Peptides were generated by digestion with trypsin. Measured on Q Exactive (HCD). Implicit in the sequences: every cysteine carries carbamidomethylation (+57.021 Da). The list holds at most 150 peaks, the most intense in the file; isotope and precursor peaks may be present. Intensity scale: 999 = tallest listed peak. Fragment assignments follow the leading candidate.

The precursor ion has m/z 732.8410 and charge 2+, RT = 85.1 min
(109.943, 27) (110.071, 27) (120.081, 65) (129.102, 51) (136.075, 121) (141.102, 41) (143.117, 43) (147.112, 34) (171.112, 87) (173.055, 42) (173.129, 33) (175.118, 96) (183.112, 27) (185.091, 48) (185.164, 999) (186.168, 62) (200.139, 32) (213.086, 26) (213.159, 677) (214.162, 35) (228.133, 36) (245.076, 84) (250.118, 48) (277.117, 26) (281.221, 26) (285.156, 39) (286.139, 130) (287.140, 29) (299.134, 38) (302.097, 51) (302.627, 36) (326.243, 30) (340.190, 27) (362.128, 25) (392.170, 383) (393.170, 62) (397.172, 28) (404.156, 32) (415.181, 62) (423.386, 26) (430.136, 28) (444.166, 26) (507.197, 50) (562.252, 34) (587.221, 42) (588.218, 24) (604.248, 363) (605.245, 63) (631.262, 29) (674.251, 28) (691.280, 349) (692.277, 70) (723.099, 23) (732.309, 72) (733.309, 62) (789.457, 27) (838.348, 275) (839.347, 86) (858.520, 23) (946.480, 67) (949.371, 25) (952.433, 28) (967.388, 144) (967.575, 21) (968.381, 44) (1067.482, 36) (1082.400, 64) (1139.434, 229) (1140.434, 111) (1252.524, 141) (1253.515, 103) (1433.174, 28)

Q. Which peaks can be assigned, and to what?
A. y1 (175.12), y3 (392.17), y4 (507.20), y5 (604.25), y6 (691.28), y7 (838.35), y8 (967.39), y10 (1139.43), y11 (1252.52), b2 (213.16), b3 (326.24), y5-NH3 (587.22), y6-NH3 (674.25), y8-H2O (949.37), a2 (185.16), internal LG-CO (143.12), internal LG (171.11), internal GD (173.06), internal SP (185.09), internal PD (213.09), internal DE (245.08), internal EF (277.12), internal LGD (286.14), internal GDE (302.10), internal LGDE (415.18), internal PDGC (430.14), imm F (120.08), a2 isotope (186.17), b2 isotope (214.16), internal LGD isotope (287.14), y3 isotope (393.17), y6 isotope (692.28), y7 isotope (839.35), y10 isotope (1140.43)

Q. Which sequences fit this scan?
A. IVLGDEFSPDGCR (prob. 0.99)

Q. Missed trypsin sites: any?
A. No, none.

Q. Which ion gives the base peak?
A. The peak at m/z 185.164 is the ion a2, which here means the first 2 residues (IV), charge 1+, minus CO.

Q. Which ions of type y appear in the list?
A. y1, y3, y4, y5, y6, y7, y8, y10 and y11.

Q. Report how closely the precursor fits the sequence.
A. Error in ppm: -2.8 (calculated m/z 732.8430).